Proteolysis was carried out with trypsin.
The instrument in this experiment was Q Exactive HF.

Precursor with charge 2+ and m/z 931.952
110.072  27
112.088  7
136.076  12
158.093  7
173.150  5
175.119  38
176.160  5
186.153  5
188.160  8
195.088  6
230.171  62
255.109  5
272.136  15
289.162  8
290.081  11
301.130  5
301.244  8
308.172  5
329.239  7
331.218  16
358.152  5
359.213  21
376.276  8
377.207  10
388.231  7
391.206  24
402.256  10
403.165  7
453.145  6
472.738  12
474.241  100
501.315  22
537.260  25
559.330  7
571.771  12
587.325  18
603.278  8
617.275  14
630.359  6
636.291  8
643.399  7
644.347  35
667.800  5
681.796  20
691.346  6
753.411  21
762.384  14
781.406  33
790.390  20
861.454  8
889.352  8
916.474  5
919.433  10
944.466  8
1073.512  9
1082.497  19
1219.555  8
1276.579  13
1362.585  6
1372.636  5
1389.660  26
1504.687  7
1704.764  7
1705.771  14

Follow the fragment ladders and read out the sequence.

The precursor has m/z 931.952 and charge 2+, which gives a neutral mass of 1861.889 Da.

In the y series, reading runs from the C-terminus and begins at water plus a proton (19.018):
y1 175.119: +156.101 = R
y2 289.162: +114.043 = N
y3 388.231: +99.069 = V
y4 501.315: +113.084 = L/I
y5 630.359: +129.044 = E
y6 790.390: +160.031 = C(+57.02)
y7 919.433: +129.043 = E
y8 1082.497: +163.064 = Y
y9 1219.555: +137.058 = H
y10 1276.579: +57.024 = G
y11 1389.660: +113.081 = L/I
y12 1504.687: +115.027 = D
Final y -> MH+: 358.21 = E with the terminal +229.16

Stepping through the b ions from the N-terminus, beginning from a proton (1.007):
b1 359.213: +358.206 = E with the terminal +229.16
b2 474.241: +115.028 = D
b3 587.325: +113.084 = L/I
b4 644.347: +57.022 = G
b5 781.406: +137.059 = H
b6 944.466: +163.060 = Y
b7 1073.512: +129.046 = E
b9 1362.585: +289.073 = possibly C(+57.02) + E

(+229.16)-EDLGHYEC(+57.02)ELVNR is the matched peptide, and its calculated mass is 1861.883 Da. These steps cannot tell L from I.

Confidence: 99%
Ions assigned: 175.119 (y1), 289.162 (y2), 388.231 (y3), 501.315 (y4), 630.359 (y5), 790.390 (y6), 919.433 (y7), 1082.497 (y8), 1219.555 (y9), 1276.579 (y10), 1389.660 (y11), 1504.687 (y12), 359.213 (b1), 474.241 (b2), 587.325 (b3), 644.347 (b4), 781.406 (b5), 944.466 (b6), 472.738 (b6²⁺), 1073.512 (b7), 537.260 (b7²⁺), 617.275 (b8²⁺), 1362.585 (b9), 681.796 (b9²⁺), 158.093 (y1-NH3), 272.136 (y2-NH3), 1372.636 (y11-NH3), 331.218 (a1), 559.330 (a3), 753.411 (a5), 916.474 (a6), 195.088 (GH internal), 290.081 (EC(+57.02) internal), 301.130 (HY internal), 308.172 (LGH internal), 358.152 (GHY internal), 403.165 (C(+57.02)EL internal), 453.145 (YEC(+57.02) internal), 110.072 (H immonium), 112.088 (R-NH3 immonium), 136.076 (Y immonium), 230.171 (intact tag)